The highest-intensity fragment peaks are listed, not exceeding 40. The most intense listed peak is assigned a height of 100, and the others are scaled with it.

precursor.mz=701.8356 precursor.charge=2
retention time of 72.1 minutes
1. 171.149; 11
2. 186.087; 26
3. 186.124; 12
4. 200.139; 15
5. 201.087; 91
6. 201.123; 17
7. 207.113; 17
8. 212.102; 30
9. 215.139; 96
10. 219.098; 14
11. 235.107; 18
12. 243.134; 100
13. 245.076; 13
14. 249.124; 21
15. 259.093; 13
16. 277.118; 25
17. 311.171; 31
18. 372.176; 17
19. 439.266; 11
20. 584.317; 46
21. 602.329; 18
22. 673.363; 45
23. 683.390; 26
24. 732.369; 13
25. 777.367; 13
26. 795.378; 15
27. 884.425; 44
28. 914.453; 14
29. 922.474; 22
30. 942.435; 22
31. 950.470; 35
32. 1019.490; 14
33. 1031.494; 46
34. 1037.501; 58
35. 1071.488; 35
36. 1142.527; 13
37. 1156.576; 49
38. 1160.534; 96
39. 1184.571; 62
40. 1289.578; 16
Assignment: LEEFGRFASFEA, almost certain
Modified residues: none
Chemical formula: C65H91N15O20
Theoretical neutral mass: 1401.6565 Da
Mass error: +0.1 ppm
Share of listed intensity explained: 69%
Backbone bonds with an ion: 8 of 11
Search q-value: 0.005
Protein match: HLA class II histocompatibility antigen, DR alpha chain (HLA-DRA, P01903)
Taxon: Homo sapiens
Residues whose order the peaks leave open: G5-R6, F7-A8, E11-A12
Explained peaks:
1. 171.149; 11 [unassigned]
2. 186.087; 26 [unassigned]
3. 186.124; 12 [unassigned]
4. 200.139; 15 [unassigned]
5. 201.087; 91 [y2-H2O+]
6. 201.123; 17 [unassigned]
7. 207.113; 17 [int. SF-CO]
8. 212.102; 30 [unassigned]
9. 215.139; 96 [a2+]
10. 219.098; 14 [y2+]
11. 235.107; 18 [int. SF]
12. 243.134; 100 [b2+]
13. 245.076; 13 [unassigned]
14. 249.124; 21 [int. EF-CO]
15. 259.093; 13 [int. EE]
16. 277.118; 25 [int. EF]
17. 311.171; 31 [unassigned]
18. 372.176; 17 [b3+]
19. 439.266; 11 [unassigned]
20. 584.317; 46 [unassigned]
21. 602.329; 18 [unassigned]
22. 673.363; 45 [unassigned]
23. 683.390; 26 [unassigned]
24. 732.369; 13 [b6+]
25. 777.367; 13 [unassigned]
26. 795.378; 15 [unassigned]
27. 884.425; 44 [y8+]
28. 914.453; 14 [unassigned]
29. 922.474; 22 [a8+]
30. 942.435; 22 [unassigned]
31. 950.470; 35 [b8+]
32. 1019.490; 14 [b9-H2O+]
33. 1031.494; 46 [y9+]
34. 1037.501; 58 [b9+]
35. 1071.488; 35 [unassigned]
36. 1142.527; 13 [y10-H2O+]
37. 1156.576; 49 [a10+]
38. 1160.534; 96 [y10+]
39. 1184.571; 62 [b10+]
40. 1289.578; 16 [y11+]

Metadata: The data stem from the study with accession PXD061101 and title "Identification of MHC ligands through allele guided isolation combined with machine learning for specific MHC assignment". Sample origin: Homo sapiens. W6/32 immunoprecipitation of MHC class I from CHAPS lysates, TFA elution, split onto C18 Sep-Pak with 5/20/35/50% ACN or sequential elution, C18 desalting; nanoLC (EASY-nLC 1200, C18-AQ, 44 min) on Orbitrap Exploris 480 / Q Exactive, DDA. Conditions of this sample: strain: LP-1; material: cell line MHC class I immunopeptides; extract: 50% acetonitrile C18 elution. The samples were not digested with a protease. Fragmentation = HCD.